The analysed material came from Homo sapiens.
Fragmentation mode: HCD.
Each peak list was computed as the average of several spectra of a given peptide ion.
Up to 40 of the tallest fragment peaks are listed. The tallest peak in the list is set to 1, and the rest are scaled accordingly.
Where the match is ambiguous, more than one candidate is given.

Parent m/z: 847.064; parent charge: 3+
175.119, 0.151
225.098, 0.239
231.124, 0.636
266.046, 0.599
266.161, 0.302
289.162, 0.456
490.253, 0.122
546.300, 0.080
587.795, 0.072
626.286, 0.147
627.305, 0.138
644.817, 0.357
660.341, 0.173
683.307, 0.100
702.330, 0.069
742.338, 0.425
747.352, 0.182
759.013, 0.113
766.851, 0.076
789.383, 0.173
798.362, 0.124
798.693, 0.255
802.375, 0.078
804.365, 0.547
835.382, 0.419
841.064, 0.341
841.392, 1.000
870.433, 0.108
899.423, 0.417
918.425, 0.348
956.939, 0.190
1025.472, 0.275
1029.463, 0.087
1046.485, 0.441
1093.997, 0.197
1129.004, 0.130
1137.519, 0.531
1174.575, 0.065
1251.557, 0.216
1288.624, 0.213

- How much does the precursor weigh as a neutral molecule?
  2538.170 Da, from (m/z − 1.00728) × 3.

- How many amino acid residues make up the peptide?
  Length: 20 residues.

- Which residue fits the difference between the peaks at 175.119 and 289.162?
  Measured gap 114.043 versus residue mass 114.043: a match to asparagine (N).

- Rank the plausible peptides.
  KHSHHDKHEDNKQEENKENR
Confidence: 98%

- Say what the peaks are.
  * 841.392 = parent-NH3 3+
* 804.365 = y19 3+
* 1137.519 = y18 2+
* 289.162 = y2
* 1046.485 = y8
* 742.338 = b6
* 835.382 = y13 2+
* 899.423 = y14 2+
* 644.817 = y10 2+
* 918.425 = y7
* 841.064 = parent-H2O 3+
* 266.161 = b2
* 1025.472 = y16 2+
* 225.098 = int. HS
* 1251.557 = b10
* 1288.624 = y10
* 1093.997 = y17 2+
* 956.939 = y15 2+
* 747.352 = b12 2+
* 660.341 = y5
* 789.383 = y6
* 175.119 = y1
* 626.286 = b10 2+
* 627.305 = b5
* 1129.004 = y18-NH3 2+
* 490.253 = b4
* 870.433 = b7
* 683.307 = b11 2+
* 1029.463 = y8-NH3
* 546.300 = y4
* 802.375 = b13-H2O 2+
* 766.851 = y12 2+
* 587.795 = y9 2+
* 702.330 = y11 2+
* 1174.575 = y9